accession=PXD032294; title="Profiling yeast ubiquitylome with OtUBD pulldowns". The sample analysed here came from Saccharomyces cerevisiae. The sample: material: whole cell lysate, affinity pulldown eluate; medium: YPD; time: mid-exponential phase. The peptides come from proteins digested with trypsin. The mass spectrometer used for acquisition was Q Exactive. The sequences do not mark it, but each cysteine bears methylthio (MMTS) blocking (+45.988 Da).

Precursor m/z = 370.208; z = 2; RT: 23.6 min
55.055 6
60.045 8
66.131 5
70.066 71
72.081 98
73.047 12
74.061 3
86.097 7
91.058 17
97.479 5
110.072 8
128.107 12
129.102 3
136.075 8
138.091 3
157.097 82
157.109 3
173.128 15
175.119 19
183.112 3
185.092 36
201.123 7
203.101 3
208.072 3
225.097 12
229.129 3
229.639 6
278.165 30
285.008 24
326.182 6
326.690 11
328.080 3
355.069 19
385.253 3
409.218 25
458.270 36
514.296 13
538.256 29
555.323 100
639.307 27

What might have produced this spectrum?
SPPPVSR
Confidence: good

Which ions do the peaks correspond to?
175.119 -> y1; 458.270 -> y4; 229.639 -> y4++; 555.323 -> y5; 278.165 -> y5++; 326.690 -> y6++; 185.092 -> b2; 157.109 -> y1-H2O; 60.045 -> a1; 157.097 -> a2; 70.066 -> imm P; 72.081 -> imm V

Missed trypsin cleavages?
No missed sites.

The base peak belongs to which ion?
mz=555.323; ion=y5; description=the last 5 residues (PPVSR), charge 1+

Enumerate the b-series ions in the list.
b2.

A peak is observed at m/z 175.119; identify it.
At m/z 175.119: y1, corresponding to the last residue (R), charge 1+.